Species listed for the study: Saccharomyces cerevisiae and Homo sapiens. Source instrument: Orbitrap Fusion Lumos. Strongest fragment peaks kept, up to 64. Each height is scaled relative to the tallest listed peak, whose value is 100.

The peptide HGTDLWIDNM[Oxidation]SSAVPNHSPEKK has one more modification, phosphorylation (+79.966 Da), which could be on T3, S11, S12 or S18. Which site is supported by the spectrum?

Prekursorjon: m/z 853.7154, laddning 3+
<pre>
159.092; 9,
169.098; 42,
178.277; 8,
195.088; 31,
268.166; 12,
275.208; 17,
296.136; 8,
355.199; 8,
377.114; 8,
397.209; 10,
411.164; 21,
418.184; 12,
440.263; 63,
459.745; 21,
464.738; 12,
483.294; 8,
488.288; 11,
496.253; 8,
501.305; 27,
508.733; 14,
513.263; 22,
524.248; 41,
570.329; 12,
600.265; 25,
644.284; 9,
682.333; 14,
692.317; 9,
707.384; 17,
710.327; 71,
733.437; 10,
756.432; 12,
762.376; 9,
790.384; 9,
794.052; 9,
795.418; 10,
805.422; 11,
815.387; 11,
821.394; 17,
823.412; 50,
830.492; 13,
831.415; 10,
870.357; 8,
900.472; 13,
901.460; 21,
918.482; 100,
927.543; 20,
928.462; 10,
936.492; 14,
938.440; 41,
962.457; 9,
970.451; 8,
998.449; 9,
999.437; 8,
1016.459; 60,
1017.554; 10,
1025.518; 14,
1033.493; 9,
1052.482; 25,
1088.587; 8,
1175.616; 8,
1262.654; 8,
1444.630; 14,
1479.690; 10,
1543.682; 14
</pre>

Putting the modification on S18 matches y8²⁺ at 508.733, y8 at 1016.459 and b14 at 1543.682; putting it on S12 does not. What is seen for y8²⁺ at 508.733, y8 at 1016.459 and b14 at 1543.682 fits S18 and does not fit S11. A fit to b6 at 710.327, b7 at 823.412 and y8 at 1016.459 is obtained with S18 and not with T3. The modification is placed on S18, which gives HGTDLWIDNM[Oxidation]SSAVPNHS[Phospho]PEKK.

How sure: almost certain
What each peak is:
- y2, 275.21
- y4, 501.31
- y8, 1016.46
- y8²⁺, 508.73
- b2, 195.09
- b3, 296.14
- b4, 411.16
- b5, 524.25
- b6, 710.33
- b7, 823.41
- b8, 938.44
- b9, 1052.48
- b10²⁺, 600.27
- b13, 1444.63
- b14, 1543.68
- y4-H2O, 483.29
- y5-H3PO4, 570.33
- y6-H3PO4, 707.38
- y8-H3PO4, 918.48
- y8-H2O, 998.45
- y8-NH3, 999.44
- y8-H3PO4²⁺, 459.75
- y9-H3PO4, 1017.55
- y10-H3PO4, 1088.59
- y11-H3PO4, 1175.62
- y12-H3PO4, 1262.65
- y14-H3PO4²⁺, 762.38
- b6-H2O, 692.32
- b14-CH4SO, 1479.69
- a5, 496.25
- a6, 682.33
- a7, 795.42
- internal AVP, 268.17
- internal PEK, 355.20
- internal DNM[Oxidation], 377.11
- Imm-W, 159.09